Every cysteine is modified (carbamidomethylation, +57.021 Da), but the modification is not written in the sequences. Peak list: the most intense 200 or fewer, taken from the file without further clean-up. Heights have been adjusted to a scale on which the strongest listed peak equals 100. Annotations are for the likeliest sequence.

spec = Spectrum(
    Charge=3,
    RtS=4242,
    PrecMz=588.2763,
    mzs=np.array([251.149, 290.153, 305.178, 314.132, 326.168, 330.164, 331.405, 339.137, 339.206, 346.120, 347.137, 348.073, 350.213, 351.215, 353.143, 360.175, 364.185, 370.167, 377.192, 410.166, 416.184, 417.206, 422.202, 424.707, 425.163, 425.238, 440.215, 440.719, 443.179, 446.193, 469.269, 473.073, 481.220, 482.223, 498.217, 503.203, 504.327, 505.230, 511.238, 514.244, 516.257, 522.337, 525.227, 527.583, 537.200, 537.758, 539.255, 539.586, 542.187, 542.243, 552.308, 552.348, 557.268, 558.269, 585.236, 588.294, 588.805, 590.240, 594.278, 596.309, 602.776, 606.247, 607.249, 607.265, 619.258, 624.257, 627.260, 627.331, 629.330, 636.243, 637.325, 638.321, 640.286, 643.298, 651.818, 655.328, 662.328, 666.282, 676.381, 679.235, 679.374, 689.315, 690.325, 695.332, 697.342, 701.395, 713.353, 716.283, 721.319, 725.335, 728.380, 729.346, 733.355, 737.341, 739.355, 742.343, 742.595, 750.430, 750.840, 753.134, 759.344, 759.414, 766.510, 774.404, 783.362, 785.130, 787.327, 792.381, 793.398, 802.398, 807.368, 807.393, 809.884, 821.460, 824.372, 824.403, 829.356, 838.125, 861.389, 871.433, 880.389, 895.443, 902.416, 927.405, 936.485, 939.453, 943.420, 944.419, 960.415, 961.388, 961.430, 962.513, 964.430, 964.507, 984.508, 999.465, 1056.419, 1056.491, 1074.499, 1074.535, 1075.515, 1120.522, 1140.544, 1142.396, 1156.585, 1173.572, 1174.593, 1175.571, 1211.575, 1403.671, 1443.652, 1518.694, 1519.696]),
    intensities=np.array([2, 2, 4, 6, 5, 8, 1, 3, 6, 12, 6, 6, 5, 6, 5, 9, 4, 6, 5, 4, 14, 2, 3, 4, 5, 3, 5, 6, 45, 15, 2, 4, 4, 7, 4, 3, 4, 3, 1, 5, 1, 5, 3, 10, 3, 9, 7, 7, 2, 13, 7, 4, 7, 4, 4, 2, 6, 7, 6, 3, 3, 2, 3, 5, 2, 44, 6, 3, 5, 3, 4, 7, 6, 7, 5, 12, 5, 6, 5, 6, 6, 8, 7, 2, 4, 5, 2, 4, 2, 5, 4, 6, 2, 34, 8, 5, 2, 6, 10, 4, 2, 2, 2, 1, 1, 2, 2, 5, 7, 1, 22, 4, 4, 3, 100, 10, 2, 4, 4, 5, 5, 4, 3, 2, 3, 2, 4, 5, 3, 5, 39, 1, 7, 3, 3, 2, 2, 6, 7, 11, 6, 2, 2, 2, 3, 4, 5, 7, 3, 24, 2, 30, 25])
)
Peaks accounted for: 377.192 y3, 624.257 y5, 737.341 y6, 824.372 y7, 961.430 y8, 481.220 y8(2+), 1074.499 y9, 537.758 y9(2+), 1173.572 y10, 651.818 y11(2+), 1403.671 y12, 1518.694 y13, 539.255 y14(3+), 590.240 b5, 689.315 b6, 802.398 b7, 939.453 b8, 759.344 b13(2+), 360.175 y3-17, 606.247 y5-18, 943.420 y8-18, 944.419 y8-17, 1056.491 y9-18, 643.298 y11-17(2+), 750.840 y13-18(2+), 774.404 a7, 251.149 internal LH, 314.132 internal PDT, 330.164 internal TEV, 443.179 internal PDTE, 542.243 internal PDTEV, 655.328 internal PDTEVL, 539.586 y14(3+) iso1, 1519.696 y13 iso1
Match: FPDTEVLHSLSCMAR
Confidence: 0.99
Error: -6.1 ppm
Intensity explained: 48%
Bond coverage: 12 of 14
Neutral mass: 1761.807 Da

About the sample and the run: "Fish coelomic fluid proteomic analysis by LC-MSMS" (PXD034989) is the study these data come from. The proteins had been digested by trypsin. The peptides were measured on timsTOF Pro.